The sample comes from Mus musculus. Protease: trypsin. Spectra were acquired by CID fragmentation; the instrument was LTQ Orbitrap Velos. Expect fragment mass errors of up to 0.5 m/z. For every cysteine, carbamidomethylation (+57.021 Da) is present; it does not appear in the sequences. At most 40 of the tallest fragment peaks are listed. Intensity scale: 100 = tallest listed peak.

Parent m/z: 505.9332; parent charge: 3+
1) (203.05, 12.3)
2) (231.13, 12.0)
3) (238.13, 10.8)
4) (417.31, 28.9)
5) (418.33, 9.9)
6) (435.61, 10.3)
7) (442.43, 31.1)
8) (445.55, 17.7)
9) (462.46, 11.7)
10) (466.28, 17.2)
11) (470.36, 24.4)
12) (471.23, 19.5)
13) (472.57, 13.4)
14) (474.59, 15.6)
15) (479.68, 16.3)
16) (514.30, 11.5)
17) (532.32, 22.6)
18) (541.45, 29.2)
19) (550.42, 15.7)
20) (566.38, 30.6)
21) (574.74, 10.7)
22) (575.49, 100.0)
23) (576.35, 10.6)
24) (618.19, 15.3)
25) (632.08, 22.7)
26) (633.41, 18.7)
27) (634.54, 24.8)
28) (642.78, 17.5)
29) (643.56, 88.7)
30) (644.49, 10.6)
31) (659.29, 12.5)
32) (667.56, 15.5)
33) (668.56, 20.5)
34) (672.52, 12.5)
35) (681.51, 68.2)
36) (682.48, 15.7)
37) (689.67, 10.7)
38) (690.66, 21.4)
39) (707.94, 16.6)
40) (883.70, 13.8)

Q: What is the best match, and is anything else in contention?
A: TEK(+8.01)HESQK(+8.01)DYVK(+8.01) (confidence 99%)

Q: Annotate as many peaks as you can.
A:
| m/z | ion |
|---|---|
| 231.13 | b2 |
| 417.31 | y3 |
| 418.33 | y3 isotope |
| 442.43 | y7(2+) |
| 472.57 | y11(3+) |
| 514.30 | y4-H2O |
| 532.32 | y4 |
| 541.45 | b9-H2O(2+) |
| 550.42 | b9(2+) |
| 566.38 | y9-H2O(2+) |
| 575.49 | y9(2+) |
| 632.08 | b10(2+) |
| 633.41 | b5 |
| 643.56 | y10(2+) |
| 668.56 | y5 |
| 672.52 | b11-H2O(2+) |
| 681.51 | b11(2+) |
| 707.94 | y11(2+) |
| 883.70 | y7 |

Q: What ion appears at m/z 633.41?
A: m/z 633.41, ion b5, the first 5 residues (TEKHE), charge 1+.

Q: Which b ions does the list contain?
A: b2, b5, b9, b10 and b11.